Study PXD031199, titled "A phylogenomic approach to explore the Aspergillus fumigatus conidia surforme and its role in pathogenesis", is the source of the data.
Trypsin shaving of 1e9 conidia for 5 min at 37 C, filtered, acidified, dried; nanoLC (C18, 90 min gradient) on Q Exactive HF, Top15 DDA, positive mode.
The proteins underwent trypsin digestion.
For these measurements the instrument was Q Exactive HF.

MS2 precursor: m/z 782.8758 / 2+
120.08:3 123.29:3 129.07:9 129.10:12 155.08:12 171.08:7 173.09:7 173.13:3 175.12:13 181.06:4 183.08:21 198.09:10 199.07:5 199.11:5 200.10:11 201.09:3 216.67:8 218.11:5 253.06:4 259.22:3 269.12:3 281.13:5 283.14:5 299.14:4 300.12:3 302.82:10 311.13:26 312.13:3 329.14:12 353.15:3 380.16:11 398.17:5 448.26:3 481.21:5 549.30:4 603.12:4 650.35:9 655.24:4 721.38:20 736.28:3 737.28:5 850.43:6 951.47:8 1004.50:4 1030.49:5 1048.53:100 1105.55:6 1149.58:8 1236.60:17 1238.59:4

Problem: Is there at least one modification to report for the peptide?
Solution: No modification to report.

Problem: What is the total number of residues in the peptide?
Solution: 15 residues long.

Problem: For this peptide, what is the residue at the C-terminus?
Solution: R, arginine.

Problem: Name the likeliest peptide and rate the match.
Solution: EAQSTPTEATTSSVR (99%)

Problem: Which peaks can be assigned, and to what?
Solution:
175.12: y(1)
448.26: y(4)
549.30: y(5)
650.35: y(6)
721.38: y(7)
850.43: y(8)
951.47: y(9)
1048.53: y(10)
1149.58: y(11)
1236.60: y(12)
201.09: b(2)
329.14: b(3)
183.08: b(2)-H2O
311.13: b(3)-H2O
398.17: b(4)-H2O
173.09: a(2)
199.11: internal TP
200.10: internal AQ

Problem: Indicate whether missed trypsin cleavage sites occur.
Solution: It has none.

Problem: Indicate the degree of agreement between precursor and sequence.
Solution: The expected m/z is 782.8761, making the error -0.4 ppm.

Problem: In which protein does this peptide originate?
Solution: RNA polymerase II degradation factor 1 (ALT_1622, A0AAN6BLA7, Aspergillus lentulus), residues 121 to 135 (other genes whose proteins hold it: 2).